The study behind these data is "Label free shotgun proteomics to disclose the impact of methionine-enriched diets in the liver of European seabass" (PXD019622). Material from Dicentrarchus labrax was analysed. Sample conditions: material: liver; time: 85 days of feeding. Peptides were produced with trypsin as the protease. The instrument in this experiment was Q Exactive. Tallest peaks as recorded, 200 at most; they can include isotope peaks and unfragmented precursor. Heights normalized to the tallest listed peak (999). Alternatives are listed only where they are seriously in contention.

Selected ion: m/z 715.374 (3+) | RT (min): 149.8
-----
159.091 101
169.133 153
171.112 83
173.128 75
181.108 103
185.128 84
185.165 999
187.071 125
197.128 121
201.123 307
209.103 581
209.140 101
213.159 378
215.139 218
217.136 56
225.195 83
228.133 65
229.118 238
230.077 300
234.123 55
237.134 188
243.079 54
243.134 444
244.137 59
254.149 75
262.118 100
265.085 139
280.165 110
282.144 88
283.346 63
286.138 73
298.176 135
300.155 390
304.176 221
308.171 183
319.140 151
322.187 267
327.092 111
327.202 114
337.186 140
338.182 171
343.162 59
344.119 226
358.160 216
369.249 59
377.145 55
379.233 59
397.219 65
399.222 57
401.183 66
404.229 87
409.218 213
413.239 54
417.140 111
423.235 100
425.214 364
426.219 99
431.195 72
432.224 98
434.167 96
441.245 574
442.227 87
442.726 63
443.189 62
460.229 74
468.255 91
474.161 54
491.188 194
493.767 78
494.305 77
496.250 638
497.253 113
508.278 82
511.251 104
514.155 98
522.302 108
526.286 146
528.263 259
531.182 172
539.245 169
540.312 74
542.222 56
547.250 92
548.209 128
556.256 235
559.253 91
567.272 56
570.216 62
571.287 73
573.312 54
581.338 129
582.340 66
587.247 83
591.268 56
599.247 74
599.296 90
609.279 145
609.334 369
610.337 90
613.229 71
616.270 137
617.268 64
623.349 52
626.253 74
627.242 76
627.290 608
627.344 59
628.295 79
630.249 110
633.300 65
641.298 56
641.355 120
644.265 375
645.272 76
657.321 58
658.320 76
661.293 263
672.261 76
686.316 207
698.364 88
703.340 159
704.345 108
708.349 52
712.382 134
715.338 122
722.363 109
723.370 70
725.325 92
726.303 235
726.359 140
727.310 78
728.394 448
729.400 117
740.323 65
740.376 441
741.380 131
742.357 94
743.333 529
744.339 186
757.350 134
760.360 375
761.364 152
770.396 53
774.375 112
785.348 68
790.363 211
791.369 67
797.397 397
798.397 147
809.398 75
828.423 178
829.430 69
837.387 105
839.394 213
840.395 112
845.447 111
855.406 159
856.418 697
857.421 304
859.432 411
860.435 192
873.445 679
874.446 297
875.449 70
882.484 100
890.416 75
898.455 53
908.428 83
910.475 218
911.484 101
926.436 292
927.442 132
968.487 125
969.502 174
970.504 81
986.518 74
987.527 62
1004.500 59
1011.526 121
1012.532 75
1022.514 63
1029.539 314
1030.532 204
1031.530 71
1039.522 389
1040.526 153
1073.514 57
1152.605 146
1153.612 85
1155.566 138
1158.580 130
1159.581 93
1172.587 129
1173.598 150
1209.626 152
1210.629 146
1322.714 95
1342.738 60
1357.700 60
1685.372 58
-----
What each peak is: a2+ (185.165); b2+ (213.159); y2-H2O+ (215.139); int. IEG-H2O (282.144); int. IEG (300.155); int. VHA (308.171); int. NFG (319.140); int. HAI (322.187); b3+ (327.202); int. TVH (338.182); int. IND (343.162); int. NDN (344.119); int. DNF (377.145); int. TVHA (409.218); int. GIIE (413.239); y4-H2O+ (423.235); int. STVH (425.214); int. STVH isotope (426.219); int. EGLM (431.195); int. NFGI (432.224); int. DNFG (434.167); y4+ (441.245); b4+ (442.227); int. NDNF (491.188); y5-H2O+ (522.302); b5-NH3+ (539.245); y5+ (540.312); y6-H2O+ (623.349); y6+ (641.355); b6-NH3+ (686.316); b6+ (703.340); b6+ isotope (704.345); y14-H2O++ (712.382); y7+ (728.394); y7+ isotope (729.400); b7-H2O+ (742.357); b7-NH3+ (743.333); b7-NH3+ isotope (744.339); b7+ (760.360); b7+ isotope (761.364); a8+ (845.447); b8-NH3+ (856.418); b8-NH3+ isotope (857.421); y8+ (859.432); y8+ isotope (860.435); b8+ (873.445); b8+ isotope (874.446); b8+ 2nd isotope (875.449); b9-NH3+ (969.502); b9-NH3+ isotope (970.504); y10-H2O+ (1011.526); y10-H2O+ isotope (1012.532); y10+ (1029.539); b11-NH3+ (1155.566); y11+ (1158.580); y11+ isotope (1159.581); b11+ (1172.587); b11+ isotope (1173.598)
Proposed peptides:
* VINDNFGIIEGLMSTVHAIT (confidence 0.99)
Modifications: none
Chemical formula: C95H154N24O30S
Explained intensity: 40%
Backbone bonds with an ion: 14 of 19
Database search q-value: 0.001
Neutral mass: 2143.100 Da
Order not shown by the fragments: V1-I2, N5-F6, H17-T20